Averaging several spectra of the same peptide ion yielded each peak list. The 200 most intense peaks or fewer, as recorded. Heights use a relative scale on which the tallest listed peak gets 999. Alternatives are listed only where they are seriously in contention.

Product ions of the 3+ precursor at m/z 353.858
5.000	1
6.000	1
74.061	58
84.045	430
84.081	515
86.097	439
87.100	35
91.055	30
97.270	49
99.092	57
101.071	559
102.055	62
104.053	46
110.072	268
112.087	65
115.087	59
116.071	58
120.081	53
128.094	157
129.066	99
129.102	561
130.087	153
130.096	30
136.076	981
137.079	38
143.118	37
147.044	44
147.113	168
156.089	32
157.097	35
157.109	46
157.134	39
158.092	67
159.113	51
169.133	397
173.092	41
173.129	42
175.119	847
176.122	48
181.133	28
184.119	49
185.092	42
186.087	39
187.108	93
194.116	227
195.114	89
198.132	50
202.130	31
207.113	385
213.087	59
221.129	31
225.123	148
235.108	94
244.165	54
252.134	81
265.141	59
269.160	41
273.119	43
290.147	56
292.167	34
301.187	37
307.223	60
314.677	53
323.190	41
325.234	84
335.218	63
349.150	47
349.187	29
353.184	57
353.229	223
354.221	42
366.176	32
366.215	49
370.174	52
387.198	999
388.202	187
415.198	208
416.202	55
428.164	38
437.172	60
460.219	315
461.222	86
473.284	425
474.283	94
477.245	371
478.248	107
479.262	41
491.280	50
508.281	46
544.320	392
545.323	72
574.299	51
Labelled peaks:
m/z 175.12: y1
m/z 290.15: y2
m/z 387.20: y3
m/z 292.17: b2
m/z 349.19: b3
m/z 477.25: b4
m/z 574.30: b5
m/z 157.11: y1-18
m/z 158.09: y1-17
m/z 273.12: y2-17
m/z 370.17: y3-17
m/z 460.22: b4-17
m/z 349.15: internal-YGQ
m/z 84.05: immonium Q-17
m/z 84.08: immonium K-17
m/z 101.07: immonium Q
m/z 112.09: immonium R-17
m/z 136.08: immonium Y
m/z 137.08: immonium Y+i
m/z 176.12: y1+i
m/z 388.20: y3+i
m/z 461.22: b4-17+i
m/z 478.25: b4+i
Best match: KYGQPVPDR
Assignment confidence: secure
PTMs: none
Formula: C47H74N14O14
Intensity explained: 46%
Protein match: CDP-diacylglycerol pyrophosphatase (cdh, P06282)
Residues: 114-122
Species: Escherichia coli
Order not fixed by the main ion series: K1-Y2

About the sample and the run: Source species: Escherichia coli. Fragmentation was carried out by HCD.